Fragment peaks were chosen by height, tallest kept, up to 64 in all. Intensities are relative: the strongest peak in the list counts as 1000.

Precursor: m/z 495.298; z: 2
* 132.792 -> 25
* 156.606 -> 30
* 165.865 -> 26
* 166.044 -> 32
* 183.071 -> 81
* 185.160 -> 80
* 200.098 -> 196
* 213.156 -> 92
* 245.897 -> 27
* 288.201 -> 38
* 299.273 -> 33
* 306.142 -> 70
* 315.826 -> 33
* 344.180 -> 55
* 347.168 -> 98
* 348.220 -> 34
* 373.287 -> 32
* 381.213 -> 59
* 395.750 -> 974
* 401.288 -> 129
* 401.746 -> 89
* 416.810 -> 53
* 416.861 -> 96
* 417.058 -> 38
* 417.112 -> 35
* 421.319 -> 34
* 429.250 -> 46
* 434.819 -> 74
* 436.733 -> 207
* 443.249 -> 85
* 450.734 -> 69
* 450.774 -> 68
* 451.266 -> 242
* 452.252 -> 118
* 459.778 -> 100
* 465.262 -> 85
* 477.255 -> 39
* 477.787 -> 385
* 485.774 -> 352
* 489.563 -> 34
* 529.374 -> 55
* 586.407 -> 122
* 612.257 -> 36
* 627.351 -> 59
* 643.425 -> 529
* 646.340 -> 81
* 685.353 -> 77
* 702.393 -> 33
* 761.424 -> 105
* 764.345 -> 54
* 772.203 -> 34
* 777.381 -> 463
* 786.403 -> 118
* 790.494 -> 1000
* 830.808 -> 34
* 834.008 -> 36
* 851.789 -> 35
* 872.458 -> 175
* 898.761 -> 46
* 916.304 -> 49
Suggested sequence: AQFGGKILR
Certainty: high, 99%
Modifications: none; Chemical formula: C45H76N14O11; Matched intensity: 44%; Bond coverage: 7 of 8; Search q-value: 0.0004; Precursor neutral mass: 988.581 Da; Residues whose order the peaks leave open: L8-R9
Ion assignments: 288.20 is y2 | 347.17 is b3 | 395.75 is y7 2+ | 401.29 is y3 | 451.27 is y8-NH3 2+ | 459.78 is y8 2+ | 529.37 is y4 | 586.41 is y5 | 643.43 is y6 | 702.39 is b7 | 790.49 is y7

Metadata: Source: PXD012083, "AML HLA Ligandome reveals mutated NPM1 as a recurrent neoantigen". The sample analysed here came from Homo sapiens. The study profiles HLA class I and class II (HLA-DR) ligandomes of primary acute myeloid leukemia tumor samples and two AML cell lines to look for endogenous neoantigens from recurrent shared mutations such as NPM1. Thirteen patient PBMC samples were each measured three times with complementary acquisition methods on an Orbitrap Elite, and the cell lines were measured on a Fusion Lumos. Experimental condition: material: peripheral blood mononuclear cells; clinical group: acute myeloid leukemia; extract: HLA-bound peptides (immunoprecipitation). Proteolytic digestion was not part of the sample preparation. Fragmentation used: CID.